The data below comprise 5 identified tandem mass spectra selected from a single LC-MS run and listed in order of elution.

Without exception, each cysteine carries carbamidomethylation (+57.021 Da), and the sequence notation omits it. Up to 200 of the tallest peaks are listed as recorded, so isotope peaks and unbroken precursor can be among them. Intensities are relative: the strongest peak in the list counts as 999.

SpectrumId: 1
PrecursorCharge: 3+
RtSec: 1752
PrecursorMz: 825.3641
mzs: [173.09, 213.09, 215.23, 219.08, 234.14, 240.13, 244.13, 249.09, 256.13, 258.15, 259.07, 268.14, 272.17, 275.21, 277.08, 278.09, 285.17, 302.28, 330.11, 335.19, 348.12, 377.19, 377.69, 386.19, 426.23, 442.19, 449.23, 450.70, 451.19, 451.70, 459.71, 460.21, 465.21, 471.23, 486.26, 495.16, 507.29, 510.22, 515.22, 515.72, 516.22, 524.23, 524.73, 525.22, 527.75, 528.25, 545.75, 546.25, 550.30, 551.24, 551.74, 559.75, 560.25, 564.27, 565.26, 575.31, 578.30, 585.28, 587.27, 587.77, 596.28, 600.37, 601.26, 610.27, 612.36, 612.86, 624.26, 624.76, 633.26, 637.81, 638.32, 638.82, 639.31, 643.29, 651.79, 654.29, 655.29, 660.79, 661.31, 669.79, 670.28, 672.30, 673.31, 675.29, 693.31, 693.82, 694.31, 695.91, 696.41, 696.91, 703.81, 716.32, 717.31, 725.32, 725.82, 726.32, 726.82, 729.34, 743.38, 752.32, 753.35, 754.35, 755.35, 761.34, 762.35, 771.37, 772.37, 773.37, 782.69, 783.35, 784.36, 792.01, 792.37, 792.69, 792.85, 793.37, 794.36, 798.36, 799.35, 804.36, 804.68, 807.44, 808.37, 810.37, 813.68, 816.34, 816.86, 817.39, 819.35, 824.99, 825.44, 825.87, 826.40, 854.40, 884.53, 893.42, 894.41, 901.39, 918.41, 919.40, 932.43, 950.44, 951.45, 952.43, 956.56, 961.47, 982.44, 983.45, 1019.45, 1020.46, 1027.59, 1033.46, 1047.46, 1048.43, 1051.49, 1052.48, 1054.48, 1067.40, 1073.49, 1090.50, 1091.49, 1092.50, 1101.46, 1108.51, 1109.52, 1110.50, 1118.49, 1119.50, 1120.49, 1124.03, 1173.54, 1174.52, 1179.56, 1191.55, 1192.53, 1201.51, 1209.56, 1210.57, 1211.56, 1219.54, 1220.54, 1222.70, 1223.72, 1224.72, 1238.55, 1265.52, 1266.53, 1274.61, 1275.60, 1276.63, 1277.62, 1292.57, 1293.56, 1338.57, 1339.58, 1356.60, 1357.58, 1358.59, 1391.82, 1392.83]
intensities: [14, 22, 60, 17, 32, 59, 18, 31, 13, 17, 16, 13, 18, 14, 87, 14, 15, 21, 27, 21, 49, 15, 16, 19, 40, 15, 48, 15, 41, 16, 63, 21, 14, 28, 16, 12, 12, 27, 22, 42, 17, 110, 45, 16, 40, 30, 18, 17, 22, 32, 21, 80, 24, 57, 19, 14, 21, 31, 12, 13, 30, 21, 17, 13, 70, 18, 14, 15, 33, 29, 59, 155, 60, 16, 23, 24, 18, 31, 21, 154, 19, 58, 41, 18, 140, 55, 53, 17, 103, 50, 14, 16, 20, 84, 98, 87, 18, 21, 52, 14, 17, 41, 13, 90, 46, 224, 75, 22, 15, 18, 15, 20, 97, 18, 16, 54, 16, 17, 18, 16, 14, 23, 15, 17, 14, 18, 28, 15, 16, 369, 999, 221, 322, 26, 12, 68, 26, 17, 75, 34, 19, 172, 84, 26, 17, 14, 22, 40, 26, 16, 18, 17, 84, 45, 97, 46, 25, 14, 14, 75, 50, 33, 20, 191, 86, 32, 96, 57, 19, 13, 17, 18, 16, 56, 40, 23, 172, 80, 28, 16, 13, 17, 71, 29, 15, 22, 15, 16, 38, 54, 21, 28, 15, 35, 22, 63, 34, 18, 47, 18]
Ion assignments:
219.08	AM(ox) internal
234.14	y(2)
240.13	GTV-H2O internal
249.09	M(ox)T internal
258.15	GTV internal
259.07	M(ox)E-H2O internal
268.14	b(2)-NH3
277.08	M(ox)E internal
278.09	M(ox)E internal isotope
285.17	b(2)
330.11	M(ox)EA-H2O internal
335.19	y(3)
348.12	M(ox)EA internal
377.19	b(7)-H2O++
386.19	b(7)++
449.23	y(4)
450.70	b(8)-H2O++
451.19	b(8)-NH3++
459.71	b(8)++
460.21	b(8)++ isotope
471.23	b(4)
495.16	M(ox)EAM(ox) internal
515.22	b(9)-H2O++
515.72	b(9)-NH3++
516.22	b(9)-NH3++ isotope
524.23	b(9)++
524.73	b(9)++ isotope
545.75	y(11)-H2O++
546.25	y(11)-H2O++ isotope
551.24	b(10)-NH3++
551.74	b(10)-NH3++ isotope
559.75	b(10)++
560.25	b(10)++ isotope
564.27	y(5)
585.28	b(5)
596.28	y(12)-H2O++
624.26	b(11)-H2O++
624.76	b(11)-H2O++ isotope
633.26	b(11)++
654.29	b(6)-H2O
655.29	b(6)-NH3
669.79	y(13)-H2O++
670.28	y(13)-H2O++ isotope
672.30	b(6)
673.31	b(6) isotope
675.29	y(6)-H2O
693.31	y(6)
694.31	y(6) isotope
743.38	a(7)
753.35	b(7)-H2O
754.35	b(7)-NH3
755.35	b(7)-NH3 isotope
771.37	b(7)
772.37	b(7) isotope
773.37	b(7) 2nd isotope
792.37	y(7)
793.37	y(7) isotope
893.42	y(8)
901.39	b(8)-NH3
918.41	b(8)
932.43	y(9)-H2O
950.44	y(9)
951.45	y(9) isotope
1047.46	b(9)
1051.49	y(10)
1090.50	y(11)-H2O
1101.46	b(10)-NH3
1108.51	y(11)
1109.52	y(11) isotope
1118.49	b(10)
1119.50	b(10) isotope
1191.55	y(12)-H2O
1192.53	y(12)-NH3
1209.56	y(12)
1210.57	y(12) isotope
1211.56	y(12) 2nd isotope
1265.52	b(11)
1266.53	b(11) isotope
1338.57	y(13)-H2O
1339.58	y(13)-H2O isotope
1356.60	y(13)
ID: QRADNSVM(ox)EAM(ox)TGTGTVEDNTSK
Reliability: 99%
Competing matches: n/a
Cleavages seen: 19 of 22
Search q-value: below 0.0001
Neutral mass: 2473.070 Da

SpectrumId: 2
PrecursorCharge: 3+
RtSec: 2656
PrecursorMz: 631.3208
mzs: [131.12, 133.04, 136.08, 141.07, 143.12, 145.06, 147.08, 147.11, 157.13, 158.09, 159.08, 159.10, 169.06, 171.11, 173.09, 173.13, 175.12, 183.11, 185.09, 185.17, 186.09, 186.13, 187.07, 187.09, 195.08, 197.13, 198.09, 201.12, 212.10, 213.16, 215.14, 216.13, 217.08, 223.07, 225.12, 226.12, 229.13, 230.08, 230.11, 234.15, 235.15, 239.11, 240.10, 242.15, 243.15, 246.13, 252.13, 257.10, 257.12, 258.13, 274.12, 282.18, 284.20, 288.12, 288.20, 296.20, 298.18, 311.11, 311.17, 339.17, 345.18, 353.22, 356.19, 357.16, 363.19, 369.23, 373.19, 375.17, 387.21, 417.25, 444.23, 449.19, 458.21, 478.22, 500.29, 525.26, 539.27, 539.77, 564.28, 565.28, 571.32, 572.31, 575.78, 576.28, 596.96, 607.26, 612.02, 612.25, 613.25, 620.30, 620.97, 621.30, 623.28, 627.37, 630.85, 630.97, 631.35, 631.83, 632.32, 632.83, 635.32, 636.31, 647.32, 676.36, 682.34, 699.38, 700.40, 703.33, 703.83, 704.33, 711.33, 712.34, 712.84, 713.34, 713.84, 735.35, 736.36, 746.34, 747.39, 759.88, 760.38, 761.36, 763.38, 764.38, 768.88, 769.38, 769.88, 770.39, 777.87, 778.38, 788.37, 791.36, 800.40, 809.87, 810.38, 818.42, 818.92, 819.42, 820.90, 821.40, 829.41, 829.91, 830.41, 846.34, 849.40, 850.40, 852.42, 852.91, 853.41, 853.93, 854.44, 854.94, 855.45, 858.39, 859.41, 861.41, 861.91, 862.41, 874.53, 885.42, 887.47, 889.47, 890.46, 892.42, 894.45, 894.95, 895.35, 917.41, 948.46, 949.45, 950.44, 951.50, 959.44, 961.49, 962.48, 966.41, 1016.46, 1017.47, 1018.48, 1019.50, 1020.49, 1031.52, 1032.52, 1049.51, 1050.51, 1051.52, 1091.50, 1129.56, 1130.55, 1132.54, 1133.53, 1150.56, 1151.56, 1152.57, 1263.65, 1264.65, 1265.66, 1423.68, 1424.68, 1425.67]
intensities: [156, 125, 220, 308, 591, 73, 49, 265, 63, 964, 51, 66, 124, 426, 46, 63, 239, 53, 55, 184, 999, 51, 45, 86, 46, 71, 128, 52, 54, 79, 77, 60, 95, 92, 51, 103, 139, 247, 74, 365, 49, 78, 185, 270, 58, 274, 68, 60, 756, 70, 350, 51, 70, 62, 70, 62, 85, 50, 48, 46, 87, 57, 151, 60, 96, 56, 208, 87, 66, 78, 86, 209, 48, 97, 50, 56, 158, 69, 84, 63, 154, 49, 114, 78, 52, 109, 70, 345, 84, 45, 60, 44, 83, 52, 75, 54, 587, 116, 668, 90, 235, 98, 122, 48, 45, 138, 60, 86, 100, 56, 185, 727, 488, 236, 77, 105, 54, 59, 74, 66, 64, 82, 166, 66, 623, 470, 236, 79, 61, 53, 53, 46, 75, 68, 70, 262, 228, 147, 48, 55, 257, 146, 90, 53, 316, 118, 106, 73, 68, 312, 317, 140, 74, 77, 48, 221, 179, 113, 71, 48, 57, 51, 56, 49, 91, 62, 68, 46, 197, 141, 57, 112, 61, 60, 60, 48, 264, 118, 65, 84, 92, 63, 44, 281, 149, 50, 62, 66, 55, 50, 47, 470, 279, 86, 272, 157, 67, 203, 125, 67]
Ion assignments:
133.04	imm C(cam)
143.12	AV-CO internal
147.11	y(1)
158.09	a(2)
159.10	a(2) isotope
169.06	b(2)-NH3
171.11	AV internal
173.09	y(3)-H2O++
173.13	TV-CO internal
183.11	TV-H2O internal
185.17	VI-CO internal
186.09	b(2)
187.09	b(2) isotope
197.13	LT-H2O internal
201.12	TV internal
213.16	VI internal
215.14	LT internal
216.13	y(2)-H2O
217.08	ES internal
229.13	a(3)
234.15	y(2)
235.15	y(2) isotope
239.11	b(3)-H2O
240.10	b(3)-NH3
242.15	AAV internal
243.15	AAV internal isotope
246.13	IC-CO internal
257.12	b(3)
258.13	b(3) isotope
274.12	IC internal
284.20	AVI internal
339.17	b(4)-NH3
345.18	y(3)-H2O
356.19	b(4)
363.19	y(3)
373.19	VIC internal
375.17	CLT internal
387.21	ICL internal
444.23	AVIC internal
478.22	y(4)
525.26	y(9)++
575.78	y(10)++
576.28	y(10)++ isotope
607.26	y(5)
703.33	y(12)-H2O++
703.83	y(12)-NH3++
704.33	y(12)-NH3++ isotope
712.34	y(12)++
712.84	y(12)++ isotope
713.34	y(12)++ 2nd isotope
713.84	y(12)++ 3rd isotope
735.35	y(6)
736.36	y(6) isotope
759.88	y(13)-H2O++
760.38	y(13)-H2O++ isotope
768.88	y(13)++
769.38	y(13)++ isotope
769.88	y(13)++ 2nd isotope
770.39	y(13)++ 3rd isotope
818.42	y(14)++
818.92	y(14)++ isotope
819.42	y(14)++ 2nd isotope
820.90	b(15)-H2O++
821.40	b(15)-NH3++
849.40	y(7)
850.40	y(7) isotope
853.93	y(15)++
854.44	y(15)++ isotope
854.94	y(15)++ 2nd isotope
948.46	y(8)
1049.51	y(9)
1050.51	y(9) isotope
1051.52	y(9) 2nd isotope
1132.54	y(10)-H2O
1150.56	y(10)
1151.56	y(10) isotope
1152.57	y(10) 2nd isotope
1263.65	y(11)
1264.65	y(11) isotope
1265.66	y(11) 2nd isotope
1423.68	y(12)
1424.68	y(12) isotope
ID: NAAVICLTTVNKEDESK
Reliability: 99%
Competing matches: n/a
Cleavages seen: 15 of 16
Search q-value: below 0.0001
Neutral mass: 1890.941 Da

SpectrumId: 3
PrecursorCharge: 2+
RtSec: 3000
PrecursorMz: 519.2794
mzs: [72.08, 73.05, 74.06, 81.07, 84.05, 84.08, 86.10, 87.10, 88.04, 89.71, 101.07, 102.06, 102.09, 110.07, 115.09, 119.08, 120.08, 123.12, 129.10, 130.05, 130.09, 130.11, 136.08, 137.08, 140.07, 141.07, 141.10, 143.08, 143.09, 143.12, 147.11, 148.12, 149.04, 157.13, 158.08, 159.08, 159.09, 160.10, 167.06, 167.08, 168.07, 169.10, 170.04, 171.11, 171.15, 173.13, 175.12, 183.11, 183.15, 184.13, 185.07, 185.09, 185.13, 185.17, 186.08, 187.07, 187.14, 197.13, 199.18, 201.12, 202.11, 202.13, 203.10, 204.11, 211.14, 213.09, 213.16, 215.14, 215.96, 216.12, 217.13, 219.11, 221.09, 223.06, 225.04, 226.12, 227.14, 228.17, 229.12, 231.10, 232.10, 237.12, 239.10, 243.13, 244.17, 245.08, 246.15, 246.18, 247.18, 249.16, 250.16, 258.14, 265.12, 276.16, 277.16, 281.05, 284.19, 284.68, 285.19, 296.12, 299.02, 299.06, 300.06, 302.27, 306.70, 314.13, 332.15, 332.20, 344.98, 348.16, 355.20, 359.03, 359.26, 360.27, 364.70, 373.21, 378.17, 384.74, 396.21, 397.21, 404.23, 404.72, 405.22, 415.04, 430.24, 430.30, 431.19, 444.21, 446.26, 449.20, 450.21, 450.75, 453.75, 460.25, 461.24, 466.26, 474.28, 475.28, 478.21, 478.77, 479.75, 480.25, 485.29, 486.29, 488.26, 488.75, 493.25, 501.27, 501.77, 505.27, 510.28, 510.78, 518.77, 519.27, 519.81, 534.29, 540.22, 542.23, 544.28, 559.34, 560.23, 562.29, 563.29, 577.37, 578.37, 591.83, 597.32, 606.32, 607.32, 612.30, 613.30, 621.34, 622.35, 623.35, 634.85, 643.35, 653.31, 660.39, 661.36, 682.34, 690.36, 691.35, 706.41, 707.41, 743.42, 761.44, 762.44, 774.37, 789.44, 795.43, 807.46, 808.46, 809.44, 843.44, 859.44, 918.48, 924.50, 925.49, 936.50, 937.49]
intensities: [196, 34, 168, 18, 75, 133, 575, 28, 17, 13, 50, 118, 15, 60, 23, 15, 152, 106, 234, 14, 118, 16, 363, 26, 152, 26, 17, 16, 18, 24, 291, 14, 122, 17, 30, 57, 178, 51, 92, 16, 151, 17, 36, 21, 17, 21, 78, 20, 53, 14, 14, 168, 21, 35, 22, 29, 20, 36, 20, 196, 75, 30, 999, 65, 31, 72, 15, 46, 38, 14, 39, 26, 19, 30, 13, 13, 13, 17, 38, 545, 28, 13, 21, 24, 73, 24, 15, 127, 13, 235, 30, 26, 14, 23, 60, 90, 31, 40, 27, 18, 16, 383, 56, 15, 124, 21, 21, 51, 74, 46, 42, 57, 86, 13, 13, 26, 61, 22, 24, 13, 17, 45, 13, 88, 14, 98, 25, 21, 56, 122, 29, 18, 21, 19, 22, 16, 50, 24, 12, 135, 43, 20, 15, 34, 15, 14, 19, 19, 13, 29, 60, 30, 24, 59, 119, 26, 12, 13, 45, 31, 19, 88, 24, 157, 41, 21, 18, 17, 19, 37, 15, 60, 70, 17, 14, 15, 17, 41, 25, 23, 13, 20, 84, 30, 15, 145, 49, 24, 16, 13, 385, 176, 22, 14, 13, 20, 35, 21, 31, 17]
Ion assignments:
72.08	imm V
74.06	a(1)
84.05	imm E-H2O
84.08	imm K-NH3
86.10	imm L/I
87.10	imm L/I isotope
102.06	imm E
120.08	imm F
129.10	y(1)-H2O
130.09	y(1)-NH3
130.11	y(1)-H2O isotope
147.11	y(1)
148.12	y(1) isotope
157.13	AL-CO internal
185.13	AL internal
185.17	LV-CO internal
203.10	a(2)
204.11	a(2) isotope
213.09	b(2)-H2O
213.16	LV internal
219.11	FA internal
228.17	y(2)-H2O
231.10	b(2)
232.10	b(2) isotope
246.18	y(2)
247.18	y(2) isotope
314.13	b(3)-H2O
332.15	b(3)
332.20	FAL internal
348.16	EFA internal
359.26	y(3)
360.27	y(3) isotope
378.17	TEF internal
430.30	y(4)
449.20	TEFA internal
450.21	TEFA internal isotope
510.28	parent-H2O++
510.78	parent-H2O++ isotope
577.37	y(5)
578.37	y(5) isotope
706.41	y(6)
707.41	y(6) isotope
774.37	b(7)-H2O
789.44	y(7)-H2O
807.46	y(7)
808.46	y(7) isotope
936.50	y(8)
ID: TETEFALVK
Reliability: 99%
Competing matches: n/a
Cleavages seen: 8 of 8
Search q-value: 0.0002
Neutral mass: 1036.544 Da
Probably mixed in: LYTTIGLEK (2+, m/z 519.30): y(2) 276.16, b(2) 277.16, y(4) 446.26, y(6) 660.39, y(7) 761.44, b(7) 762.44, y(8) 924.50

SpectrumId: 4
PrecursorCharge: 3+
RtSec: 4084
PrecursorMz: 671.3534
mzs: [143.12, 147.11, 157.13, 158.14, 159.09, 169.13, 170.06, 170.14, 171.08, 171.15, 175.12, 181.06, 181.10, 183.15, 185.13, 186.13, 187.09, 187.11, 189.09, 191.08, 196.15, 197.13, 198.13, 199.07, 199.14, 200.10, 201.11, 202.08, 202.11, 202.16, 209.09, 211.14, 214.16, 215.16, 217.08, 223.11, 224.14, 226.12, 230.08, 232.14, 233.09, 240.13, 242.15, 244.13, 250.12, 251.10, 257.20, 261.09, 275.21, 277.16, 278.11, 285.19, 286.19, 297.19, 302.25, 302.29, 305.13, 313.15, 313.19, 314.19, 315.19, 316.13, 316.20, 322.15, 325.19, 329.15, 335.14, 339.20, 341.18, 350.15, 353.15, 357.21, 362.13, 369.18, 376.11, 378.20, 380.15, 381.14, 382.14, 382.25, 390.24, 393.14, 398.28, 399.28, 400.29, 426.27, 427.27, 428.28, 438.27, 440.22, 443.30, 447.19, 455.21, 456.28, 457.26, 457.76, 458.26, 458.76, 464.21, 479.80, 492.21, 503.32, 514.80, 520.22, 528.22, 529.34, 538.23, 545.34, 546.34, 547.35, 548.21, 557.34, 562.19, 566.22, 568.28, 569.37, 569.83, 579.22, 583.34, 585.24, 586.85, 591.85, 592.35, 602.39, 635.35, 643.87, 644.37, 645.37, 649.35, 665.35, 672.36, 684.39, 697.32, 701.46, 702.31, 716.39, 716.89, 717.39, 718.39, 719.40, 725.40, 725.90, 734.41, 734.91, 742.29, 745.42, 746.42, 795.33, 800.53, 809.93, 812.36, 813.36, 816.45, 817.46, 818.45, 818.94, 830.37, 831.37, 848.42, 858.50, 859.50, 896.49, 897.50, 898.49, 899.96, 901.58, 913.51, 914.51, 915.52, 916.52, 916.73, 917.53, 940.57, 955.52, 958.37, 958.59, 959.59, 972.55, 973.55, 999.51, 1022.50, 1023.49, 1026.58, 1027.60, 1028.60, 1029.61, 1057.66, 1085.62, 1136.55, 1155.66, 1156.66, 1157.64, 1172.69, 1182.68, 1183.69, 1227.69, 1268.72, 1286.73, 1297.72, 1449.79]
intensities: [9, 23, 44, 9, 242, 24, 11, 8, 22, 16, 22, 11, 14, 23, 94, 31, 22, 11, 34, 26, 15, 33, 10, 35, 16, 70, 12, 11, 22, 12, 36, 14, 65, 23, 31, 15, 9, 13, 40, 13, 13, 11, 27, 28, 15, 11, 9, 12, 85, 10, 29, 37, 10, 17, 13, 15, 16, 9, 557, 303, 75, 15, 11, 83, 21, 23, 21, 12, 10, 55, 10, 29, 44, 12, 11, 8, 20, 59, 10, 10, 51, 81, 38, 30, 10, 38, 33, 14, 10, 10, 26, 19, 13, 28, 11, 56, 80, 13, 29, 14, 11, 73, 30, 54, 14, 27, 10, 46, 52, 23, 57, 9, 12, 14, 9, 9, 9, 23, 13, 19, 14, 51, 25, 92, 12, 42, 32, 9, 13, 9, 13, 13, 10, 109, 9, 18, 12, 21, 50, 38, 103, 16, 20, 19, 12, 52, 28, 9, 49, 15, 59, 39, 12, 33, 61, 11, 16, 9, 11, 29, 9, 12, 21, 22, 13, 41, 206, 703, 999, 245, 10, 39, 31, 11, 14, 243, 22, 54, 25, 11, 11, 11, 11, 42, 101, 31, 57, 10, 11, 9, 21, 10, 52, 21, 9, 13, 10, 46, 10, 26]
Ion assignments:
147.11	y(1)
209.09	b(2)-NH3
226.12	b(2)
257.20	y(2)-H2O
275.21	y(2)
381.14	b(4)-NH3
382.14	b(4)-NH3 isotope
426.27	y(4)-NH3
443.30	y(4)
528.22	b(5)-NH3
557.34	y(5)
583.34	y(11)-NH3++
585.24	b(6)-NH3
591.85	y(11)++
592.35	y(11)++ isotope
649.35	y(12)++
665.35	parent-H2O+++
697.32	b(7)-H2O
725.40	y(14)-H2O++
725.90	y(14)-H2O++ isotope
734.41	y(14)++
734.91	y(14)++ isotope
745.42	y(7)
746.42	y(7) isotope
812.36	b(8)-H2O
813.36	b(8)-H2O isotope
830.37	b(8)
831.37	b(8) isotope
858.50	y(8)
859.50	y(8) isotope
955.52	y(9)-NH3
972.55	y(9)
973.55	y(9) isotope
1022.50	b(10)-H2O
1023.49	b(10)-H2O isotope
1085.62	y(10)
1136.55	b(11)-H2O
1182.68	y(11)
1183.69	y(11) isotope
1297.72	y(12)
1449.79	y(14)-H2O
ID: QPGDFGLDPLNLTSNPAKK
Reliability: 90%
Competing matches: n/a
Cleavages seen: 12 of 18
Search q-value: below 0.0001
Neutral mass: 2011.038 Da
Probably mixed in: ESYWYNDVGTVVVIDKK (3+, m/z 672.34): b(2) 217.08, b(3) 380.15, y(3) 390.24, y(4) 503.32, b(4) 566.22, y(5) 602.39, y(6) 701.46, y(7) 800.53, y(8) 901.58, y(9) 958.59, y(10) 1057.66, y(11) 1172.69, y(12) 1286.73

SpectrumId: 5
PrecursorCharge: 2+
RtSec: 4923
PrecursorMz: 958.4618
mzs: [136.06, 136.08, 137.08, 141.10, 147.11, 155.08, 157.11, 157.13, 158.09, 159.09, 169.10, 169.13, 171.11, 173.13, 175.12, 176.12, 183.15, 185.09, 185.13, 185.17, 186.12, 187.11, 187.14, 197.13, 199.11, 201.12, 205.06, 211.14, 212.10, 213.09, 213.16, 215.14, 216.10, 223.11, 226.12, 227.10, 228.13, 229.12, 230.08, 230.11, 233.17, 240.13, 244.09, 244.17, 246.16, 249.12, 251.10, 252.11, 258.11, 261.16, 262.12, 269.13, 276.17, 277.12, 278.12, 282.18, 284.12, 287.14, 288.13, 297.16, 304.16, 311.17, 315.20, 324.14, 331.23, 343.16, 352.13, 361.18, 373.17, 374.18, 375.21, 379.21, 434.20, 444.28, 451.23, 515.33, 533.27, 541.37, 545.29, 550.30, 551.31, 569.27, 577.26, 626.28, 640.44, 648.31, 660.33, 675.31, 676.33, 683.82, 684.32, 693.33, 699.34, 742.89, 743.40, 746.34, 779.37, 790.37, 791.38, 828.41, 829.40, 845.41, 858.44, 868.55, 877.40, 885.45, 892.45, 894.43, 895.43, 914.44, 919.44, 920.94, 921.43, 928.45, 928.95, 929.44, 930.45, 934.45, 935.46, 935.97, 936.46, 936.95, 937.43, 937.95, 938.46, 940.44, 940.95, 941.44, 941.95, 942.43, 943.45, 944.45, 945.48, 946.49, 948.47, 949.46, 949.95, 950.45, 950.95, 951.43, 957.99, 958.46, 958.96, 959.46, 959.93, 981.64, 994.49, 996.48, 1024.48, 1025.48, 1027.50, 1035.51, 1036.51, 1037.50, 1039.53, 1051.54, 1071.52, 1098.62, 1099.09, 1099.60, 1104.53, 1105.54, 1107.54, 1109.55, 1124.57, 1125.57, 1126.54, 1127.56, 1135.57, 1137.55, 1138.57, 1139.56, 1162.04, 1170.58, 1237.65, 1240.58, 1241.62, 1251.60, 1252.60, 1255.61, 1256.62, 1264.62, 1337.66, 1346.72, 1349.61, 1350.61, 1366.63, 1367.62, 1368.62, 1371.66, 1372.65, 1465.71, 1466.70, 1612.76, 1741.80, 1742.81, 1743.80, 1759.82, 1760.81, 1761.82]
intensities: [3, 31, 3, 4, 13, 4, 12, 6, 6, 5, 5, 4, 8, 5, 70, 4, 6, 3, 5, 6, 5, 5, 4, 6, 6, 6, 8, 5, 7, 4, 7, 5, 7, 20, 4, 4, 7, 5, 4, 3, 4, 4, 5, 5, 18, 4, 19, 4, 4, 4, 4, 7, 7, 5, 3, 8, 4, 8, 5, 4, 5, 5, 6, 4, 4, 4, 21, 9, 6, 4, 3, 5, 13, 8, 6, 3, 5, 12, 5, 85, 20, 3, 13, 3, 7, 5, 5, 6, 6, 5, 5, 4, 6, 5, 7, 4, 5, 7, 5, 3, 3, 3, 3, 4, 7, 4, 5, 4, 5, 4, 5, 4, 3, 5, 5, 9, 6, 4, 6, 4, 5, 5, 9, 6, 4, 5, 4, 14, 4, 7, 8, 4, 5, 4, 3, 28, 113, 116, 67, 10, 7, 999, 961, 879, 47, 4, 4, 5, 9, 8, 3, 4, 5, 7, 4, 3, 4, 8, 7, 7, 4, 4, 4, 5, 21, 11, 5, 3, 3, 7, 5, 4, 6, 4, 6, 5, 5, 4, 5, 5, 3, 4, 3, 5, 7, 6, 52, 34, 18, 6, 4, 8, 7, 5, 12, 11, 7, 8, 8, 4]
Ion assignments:
157.11	y(1)-H2O
158.09	y(1)-NH3
173.13	SI-CO internal
175.12	y(1)
176.12	y(1) isotope
201.12	SI internal
228.13	IN internal
230.08	ND internal
233.17	FI-CO internal
249.12	FE-CO internal
261.16	FI internal
277.12	FE internal
287.14	y(2)-NH3
304.16	y(2)
343.16	IND internal
375.21	FIN internal
434.20	y(3)-NH3
451.23	y(3)
533.27	y(4)-NH3
545.29	b(5)
550.30	y(4)
551.31	y(4) isotope
648.31	y(5)-NH3
675.31	b(12)-NH3++
676.33	b(6)
683.82	b(12)++
684.32	b(12)++ isotope
779.37	y(6)
790.37	b(7)
791.38	b(7) isotope
877.40	b(8)
892.45	y(7)
949.46	parent-H2O++
949.95	parent-NH3++
950.45	parent-NH3++ isotope
950.95	parent-NH3++ 2nd isotope
958.46	parent++
958.96	parent++ isotope
959.46	parent++ 2nd isotope
996.48	a(9)
1024.48	b(9)
1025.48	b(9) isotope
1039.53	y(8)
1126.54	y(9)
1137.55	b(10)
1240.58	y(10)
1251.60	b(11)
1252.60	b(11) isotope
1349.61	b(12)-NH3
1350.61	b(12)-NH3 isotope
1366.63	b(12)
1367.62	b(12) isotope
1368.62	b(12) 2nd isotope
1371.66	y(11)
1372.65	y(11) isotope
1465.71	b(13)
1466.70	b(13) isotope
1612.76	b(14)
1741.80	b(15)
1742.81	b(15) isotope
1759.82	y(15)
1760.81	y(15) isotope
1761.82	y(15) 2nd isotope
ID: RGMSIMNSFINDVFER
Reliability: 99%
Competing matches: n/a
Cleavages seen: 12 of 15
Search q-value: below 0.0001
Neutral mass: 1914.909 Da

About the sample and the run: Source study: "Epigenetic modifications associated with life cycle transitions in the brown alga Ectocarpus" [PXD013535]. Species sampled: Ectocarpus siliculosus. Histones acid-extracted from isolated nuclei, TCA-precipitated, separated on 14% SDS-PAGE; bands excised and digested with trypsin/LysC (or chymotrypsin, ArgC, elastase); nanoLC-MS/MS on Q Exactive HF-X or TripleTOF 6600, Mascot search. Sample details: strain: Ec32; material: histones from isolated nuclei; extract: acid-extracted histones, SDS-PAGE gel band, protease digest. The peptides result from digestion with trypsin. Mass spectrometer: Q Exactive HF-X. Fragmentation method: HCD.